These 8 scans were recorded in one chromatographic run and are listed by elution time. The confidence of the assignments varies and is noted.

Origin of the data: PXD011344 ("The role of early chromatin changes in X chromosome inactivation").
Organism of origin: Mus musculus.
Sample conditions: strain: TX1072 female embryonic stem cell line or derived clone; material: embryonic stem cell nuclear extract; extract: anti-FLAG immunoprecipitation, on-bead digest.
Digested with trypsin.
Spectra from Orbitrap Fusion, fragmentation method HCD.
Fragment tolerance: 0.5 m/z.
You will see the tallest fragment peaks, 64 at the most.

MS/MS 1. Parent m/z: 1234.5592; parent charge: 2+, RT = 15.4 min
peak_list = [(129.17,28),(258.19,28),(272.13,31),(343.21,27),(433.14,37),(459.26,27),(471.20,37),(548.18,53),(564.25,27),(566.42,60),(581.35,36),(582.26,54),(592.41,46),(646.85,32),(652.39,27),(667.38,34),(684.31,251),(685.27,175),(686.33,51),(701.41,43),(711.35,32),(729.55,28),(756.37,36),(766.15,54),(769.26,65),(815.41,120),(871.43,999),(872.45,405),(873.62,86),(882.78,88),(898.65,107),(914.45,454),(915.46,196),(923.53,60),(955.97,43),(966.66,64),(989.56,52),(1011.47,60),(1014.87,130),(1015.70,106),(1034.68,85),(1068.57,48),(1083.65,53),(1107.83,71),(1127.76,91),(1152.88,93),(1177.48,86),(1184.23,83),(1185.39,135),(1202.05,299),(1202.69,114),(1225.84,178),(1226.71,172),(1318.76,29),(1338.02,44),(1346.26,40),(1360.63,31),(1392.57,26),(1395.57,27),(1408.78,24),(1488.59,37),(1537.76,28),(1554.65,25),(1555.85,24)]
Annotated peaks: y1-H2O+ (129.17) | y5+ (548.18) | y12++ (652.39) | y6-H2O+ (667.38) | b5-NH3+ (684.31) | b5+ (701.41) | y14++ (729.55) | b6+ (815.41) | y8+ (871.43) | y8+ isotope (872.45) | b7+ (914.45) | b7+ isotope (915.46) | b8+ (1011.47) | p-H2O++ (1225.84) | y13+ (1360.63) | y15-NH3+ (1537.76) | y15+ (1554.65)
Assignment: WEQKENVPPGPEAC(diox)SVHQEGSK 35%

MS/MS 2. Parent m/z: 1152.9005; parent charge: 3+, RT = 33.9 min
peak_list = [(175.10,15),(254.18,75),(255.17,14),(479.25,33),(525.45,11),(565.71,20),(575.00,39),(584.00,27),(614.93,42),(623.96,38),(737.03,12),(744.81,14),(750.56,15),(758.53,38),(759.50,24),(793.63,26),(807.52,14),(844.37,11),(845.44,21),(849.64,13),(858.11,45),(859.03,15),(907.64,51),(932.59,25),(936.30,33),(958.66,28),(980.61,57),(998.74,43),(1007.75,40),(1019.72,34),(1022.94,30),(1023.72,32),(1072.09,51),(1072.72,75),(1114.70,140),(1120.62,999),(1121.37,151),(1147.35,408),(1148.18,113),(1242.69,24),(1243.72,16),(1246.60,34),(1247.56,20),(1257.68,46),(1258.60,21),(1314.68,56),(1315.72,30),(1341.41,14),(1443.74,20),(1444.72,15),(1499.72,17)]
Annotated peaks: b2+ (254.18) | b4-H3PO4+ (479.25) | b11-H3PO4++ (575.00) | y7+ (758.53) | y7+ isotope (759.50) | b14++ (793.63) | y8+ (845.44) | b15++ (858.11) | b16++ (907.64) | b18-H3PO4++ (958.66) | b18-H2O++ (998.74) | b18++ (1007.75) | b19-H3PO4++ (1022.94) | b19++ (1072.09) | p-H3PO4+++ (1120.62) | b11+ (1246.60) | b11+ isotope (1247.56) | y13+ (1314.68) | y14+ (1443.74) | y14+ isotope (1444.72)
Assignment: RPRS(ph)PGSNSKVPEIEVTVEGPNNSSPQTSAVR 65% / RPRSPGS(ph)NSKVPEIEVTVEGPNNSSPQTSAVR 10% / RPRSPGSNS(ph)KVPEIEVTVEGPNNSSPQTSAVR 10%
Protein's organism: Mus musculus

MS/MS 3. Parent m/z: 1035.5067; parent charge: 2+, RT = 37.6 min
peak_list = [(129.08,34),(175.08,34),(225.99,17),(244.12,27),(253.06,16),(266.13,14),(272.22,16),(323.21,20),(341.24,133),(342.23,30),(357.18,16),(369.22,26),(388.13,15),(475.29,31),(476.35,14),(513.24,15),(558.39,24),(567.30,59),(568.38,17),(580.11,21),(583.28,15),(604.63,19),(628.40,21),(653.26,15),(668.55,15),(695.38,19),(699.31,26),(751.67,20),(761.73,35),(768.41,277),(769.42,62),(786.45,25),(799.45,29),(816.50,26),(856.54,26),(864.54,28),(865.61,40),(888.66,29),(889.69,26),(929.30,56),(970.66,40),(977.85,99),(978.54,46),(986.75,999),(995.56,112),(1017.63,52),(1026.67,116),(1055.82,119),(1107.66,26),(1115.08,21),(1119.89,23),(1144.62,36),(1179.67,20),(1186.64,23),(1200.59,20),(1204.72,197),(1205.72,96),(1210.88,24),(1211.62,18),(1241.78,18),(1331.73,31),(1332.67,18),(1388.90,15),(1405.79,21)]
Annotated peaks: y1-H2O+ (129.08) | y3+ (341.24) | y5+ (567.30) | y5+ isotope (568.38) | b5+ (628.40) | y6+ (695.38) | b6+ (699.31) | b7-H3PO4+ (768.41) | b7-H3PO4+ isotope (769.42) | b15-H3PO4++ (816.50) | y17-H3PO4++ (929.30) | y17++ (977.85) | p-H3PO4++ (986.75) | p-H2O++ (1026.67) | y10+ (1107.66) | y11-H2O+ (1186.64) | a11+ (1200.59) | y11+ (1204.72) | y11+ isotope (1205.72) | b13-H3PO4+ (1405.79)
Assignment: DQLRDAS(ph)PPPAFKPEPPK 98%
Mods: phosphorylation on S7; Intensity explained: 65%; Protein's organism: Mus musculus

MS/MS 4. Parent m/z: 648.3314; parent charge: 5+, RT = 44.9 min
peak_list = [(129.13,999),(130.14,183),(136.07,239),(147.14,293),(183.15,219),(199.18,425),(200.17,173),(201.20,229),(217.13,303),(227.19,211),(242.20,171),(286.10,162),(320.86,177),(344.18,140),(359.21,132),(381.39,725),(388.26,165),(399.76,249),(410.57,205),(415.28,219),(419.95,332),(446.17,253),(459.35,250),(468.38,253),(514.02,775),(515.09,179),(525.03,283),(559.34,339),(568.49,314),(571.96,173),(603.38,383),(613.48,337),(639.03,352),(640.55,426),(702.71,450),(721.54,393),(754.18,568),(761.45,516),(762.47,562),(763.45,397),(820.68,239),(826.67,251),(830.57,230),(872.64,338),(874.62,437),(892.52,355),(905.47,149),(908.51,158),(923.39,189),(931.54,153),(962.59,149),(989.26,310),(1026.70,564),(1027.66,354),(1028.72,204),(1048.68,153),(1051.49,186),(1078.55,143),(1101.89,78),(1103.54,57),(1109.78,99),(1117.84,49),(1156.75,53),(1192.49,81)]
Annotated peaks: y1-H2O+ (129.13) | y1+ (147.14) | y3+ (388.26) | b7++ (419.95) | b8++ (468.38) | y10++ (514.02) | b9++ (525.03) | b10++ (568.49) | y8+ (830.57) | b16++ (872.64) | y10+ (1026.70) | y10+ isotope (1027.66) | b9+ (1048.68) | y21++ (1051.49)
Assignment: HRTLENSPISSCDTSDAEGPLPVNSAAVLKK at M+1 90%
Mods: none; Intensity explained: 29%; Protein's organism: Mus musculus

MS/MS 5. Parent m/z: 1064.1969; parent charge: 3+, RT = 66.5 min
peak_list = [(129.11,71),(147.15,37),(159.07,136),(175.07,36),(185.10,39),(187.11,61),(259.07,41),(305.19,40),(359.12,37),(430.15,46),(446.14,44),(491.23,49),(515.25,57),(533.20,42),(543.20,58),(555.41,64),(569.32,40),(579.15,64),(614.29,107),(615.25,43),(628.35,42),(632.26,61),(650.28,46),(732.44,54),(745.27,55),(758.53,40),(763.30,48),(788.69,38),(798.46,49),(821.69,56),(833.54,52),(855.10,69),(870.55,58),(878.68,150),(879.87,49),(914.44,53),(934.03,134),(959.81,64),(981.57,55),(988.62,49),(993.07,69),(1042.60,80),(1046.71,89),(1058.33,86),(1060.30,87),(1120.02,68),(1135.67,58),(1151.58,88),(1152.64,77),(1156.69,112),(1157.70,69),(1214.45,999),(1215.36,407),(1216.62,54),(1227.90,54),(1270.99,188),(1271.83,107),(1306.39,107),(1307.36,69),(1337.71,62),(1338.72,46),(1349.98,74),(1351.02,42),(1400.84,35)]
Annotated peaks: y1+ (147.15) | a2+ (159.07) | b2+ (187.11) | b4-H2O+ (359.12) | b6+ (579.15) | y12++ (614.29) | y6-NH3+ (628.35) | b7-H2O+ (632.26) | b7+ (650.28) | y7+ (732.44) | b8-H2O+ (745.27) | b8+ (763.30) | y8+ (833.54) | y10-NH3+ (1042.60) | y11+ (1156.69) | y11+ isotope (1157.70) | y24++ (1214.45) | y25++ (1270.99) | y26++ (1306.39)
Assignment: SVSCDSALPSCVQNTSKGPTAPLITSGLEAQK at M+1 80% / SVSCDSALPSCVQN(deam)TSKGPTAPLITSGLEAQK 5%
Protein's organism: Mus musculus

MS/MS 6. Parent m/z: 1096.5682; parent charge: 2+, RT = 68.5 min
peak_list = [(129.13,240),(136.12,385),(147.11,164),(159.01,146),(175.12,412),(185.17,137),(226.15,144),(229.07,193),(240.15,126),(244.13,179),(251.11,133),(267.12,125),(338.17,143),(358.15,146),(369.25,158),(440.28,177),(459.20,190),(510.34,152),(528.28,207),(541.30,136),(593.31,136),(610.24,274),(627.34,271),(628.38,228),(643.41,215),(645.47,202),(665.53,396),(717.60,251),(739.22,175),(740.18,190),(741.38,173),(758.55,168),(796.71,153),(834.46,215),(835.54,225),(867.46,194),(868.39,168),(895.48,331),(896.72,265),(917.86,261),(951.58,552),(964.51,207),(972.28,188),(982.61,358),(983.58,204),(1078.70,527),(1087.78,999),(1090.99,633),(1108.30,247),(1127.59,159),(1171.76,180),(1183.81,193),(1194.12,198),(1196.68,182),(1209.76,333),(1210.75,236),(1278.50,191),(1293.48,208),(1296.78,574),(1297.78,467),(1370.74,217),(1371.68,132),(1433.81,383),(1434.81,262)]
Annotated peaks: y1+ (175.12) | b2+ (229.07) | b3+ (358.15) | y3+ (369.25) | y4+ (440.28) | b4+ (459.20) | b5-H2O+ (528.28) | b6-H2O+ (627.34) | b6+ (645.47) | y13++ (717.60) | b7+ (758.55) | y8-H2O+ (834.46) | y8-NH3+ (835.54) | a8+ (867.46) | b8+ (895.48) | b9-H2O+ (964.51) | b9+ (982.61) | b9+ isotope (983.58) | y11+ (1209.76) | y11+ isotope (1210.75) | y12+ (1296.78) | y12+ isotope (1297.78) | y13+ (1433.81) | y13+ isotope (1434.81)
Assignment: NNETSVIHSLPFGELLAGHR at M+1 99%
Mods: none; Intensity explained: 40%; Protein's organism: Mus musculus

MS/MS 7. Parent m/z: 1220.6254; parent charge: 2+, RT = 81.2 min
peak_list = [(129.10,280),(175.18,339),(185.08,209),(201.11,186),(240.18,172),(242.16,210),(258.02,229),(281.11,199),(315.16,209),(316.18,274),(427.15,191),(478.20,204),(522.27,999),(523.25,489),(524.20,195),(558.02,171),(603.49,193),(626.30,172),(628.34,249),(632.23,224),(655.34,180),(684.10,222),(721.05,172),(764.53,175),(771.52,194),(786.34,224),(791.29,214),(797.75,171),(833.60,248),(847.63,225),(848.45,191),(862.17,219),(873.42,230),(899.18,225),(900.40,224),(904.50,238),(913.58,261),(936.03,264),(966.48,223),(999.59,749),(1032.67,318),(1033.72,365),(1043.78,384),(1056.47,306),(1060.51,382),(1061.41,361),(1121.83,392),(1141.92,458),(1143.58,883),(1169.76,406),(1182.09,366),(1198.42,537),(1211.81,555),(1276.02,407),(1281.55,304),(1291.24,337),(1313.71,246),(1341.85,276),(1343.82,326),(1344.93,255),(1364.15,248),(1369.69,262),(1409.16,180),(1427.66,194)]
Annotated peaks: y1+ (175.18) | b2+ (185.08) | y4+ (478.20) | y6-NH3+ (603.49) | b8+ (771.52) | y9+ (833.60) | y10+ (904.50) | b10-NH3+ (966.48) | y21++ (999.59) | y11+ (1032.67) | y12+ (1169.76) | y14+ (1369.69)
Assignment: AIQEGANSIVSSLHQAAAAAACLSR at M+1 90%
Mods: none; Intensity explained: 19%; Protein's organism: Mus musculus

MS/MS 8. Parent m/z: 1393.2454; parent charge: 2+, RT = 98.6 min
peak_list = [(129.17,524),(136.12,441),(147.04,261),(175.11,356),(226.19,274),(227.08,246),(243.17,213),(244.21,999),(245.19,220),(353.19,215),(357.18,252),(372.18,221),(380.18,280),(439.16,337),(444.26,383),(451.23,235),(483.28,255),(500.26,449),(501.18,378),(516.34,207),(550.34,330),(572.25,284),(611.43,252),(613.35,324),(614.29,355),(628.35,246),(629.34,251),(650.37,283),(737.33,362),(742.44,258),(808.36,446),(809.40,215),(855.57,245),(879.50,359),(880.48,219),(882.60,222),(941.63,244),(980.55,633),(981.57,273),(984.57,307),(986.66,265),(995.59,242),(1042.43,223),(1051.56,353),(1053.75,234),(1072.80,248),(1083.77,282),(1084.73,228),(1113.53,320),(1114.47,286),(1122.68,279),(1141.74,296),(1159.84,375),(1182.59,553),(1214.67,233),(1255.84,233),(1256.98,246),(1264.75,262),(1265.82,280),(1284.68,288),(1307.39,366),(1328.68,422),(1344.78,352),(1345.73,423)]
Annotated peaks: y1-H2O+ (129.17) | y1+ (147.04) | y2-H2O+ (226.19) | b2+ (243.17) | y2+ (244.21) | b3-H2O+ (353.19) | y3+ (357.18) | y4+ (444.26) | b4-NH3+ (483.28) | b4+ (500.26) | b5+ (613.35) | b6+ (742.44) | b7+ (855.57) | b8+ (984.57) | b9+ (1113.53) | b9+ isotope (1114.47) | b10+ (1214.67) | y13+ (1344.78)
Assignment: LEKEIELEETLLNASGLEESISIPK at M+1 99%
Mods: none; Intensity explained: 31%; Protein's organism: Mus musculus